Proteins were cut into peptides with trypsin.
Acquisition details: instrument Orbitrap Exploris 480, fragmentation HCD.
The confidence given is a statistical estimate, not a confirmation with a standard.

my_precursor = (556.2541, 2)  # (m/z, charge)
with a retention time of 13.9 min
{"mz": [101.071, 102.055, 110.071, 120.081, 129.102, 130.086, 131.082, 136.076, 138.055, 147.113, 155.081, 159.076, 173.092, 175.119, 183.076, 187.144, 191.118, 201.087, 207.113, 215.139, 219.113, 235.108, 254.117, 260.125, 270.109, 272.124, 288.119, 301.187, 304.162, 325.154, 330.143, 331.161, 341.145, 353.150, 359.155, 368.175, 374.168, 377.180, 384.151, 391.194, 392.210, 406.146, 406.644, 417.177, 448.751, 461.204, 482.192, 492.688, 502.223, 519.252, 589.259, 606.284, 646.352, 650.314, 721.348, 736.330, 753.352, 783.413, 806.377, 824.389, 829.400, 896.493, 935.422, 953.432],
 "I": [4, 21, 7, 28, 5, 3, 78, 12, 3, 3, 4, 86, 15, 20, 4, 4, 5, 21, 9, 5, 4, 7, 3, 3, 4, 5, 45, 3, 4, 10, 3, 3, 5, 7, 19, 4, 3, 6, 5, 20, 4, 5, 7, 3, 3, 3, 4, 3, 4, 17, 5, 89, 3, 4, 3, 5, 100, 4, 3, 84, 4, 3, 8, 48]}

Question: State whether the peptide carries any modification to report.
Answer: Negative.

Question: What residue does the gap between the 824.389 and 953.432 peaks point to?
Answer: Measured gap 129.043 versus residue mass 129.043: a match to glutamate (E).

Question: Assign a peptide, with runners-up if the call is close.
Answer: SAEAFSQSER, almost certain, 99%

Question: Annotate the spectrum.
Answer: 101.071: imm(Q), 102.055: imm(E), 120.081: imm(F), 131.082: a2, 159.076: b2, 173.092: internal AE-CO, 175.119: y1, 183.076: internal AE-H2O, 191.118: internal AF-CO, 201.087: internal AE, 207.113: internal FS-CO, 219.113: internal AF, 235.108: internal FS, 260.125: a3, 270.109: b3-H2O, 272.124: internal AEA, 288.119: b3, 304.162: y2, 331.161: a4, 341.145: b4-H2O, 359.155: b4, 368.175: y6-H2O^2, 374.168: y3-NH3, 377.180: y6^2, 391.194: y3, 502.223: y4-NH3, 519.252: y4, 589.259: y5-NH3, 606.284: y5, 736.330: y6-NH3, 753.352: y6, 806.377: y7-H2O, 824.389: y7, 935.422: y8-H2O, 953.432: y8

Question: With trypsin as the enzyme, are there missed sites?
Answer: No missed sites.

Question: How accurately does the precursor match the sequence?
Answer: From the calculated m/z, 556.2544, an error of -0.5 ppm follows.

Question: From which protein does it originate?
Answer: Dihydroxy-acid dehydratase (ilvD, D6B7D4, Streptomyces albidoflavus), residues 392 to 401; the same sequence is also encoded elsewhere (other genes: 1).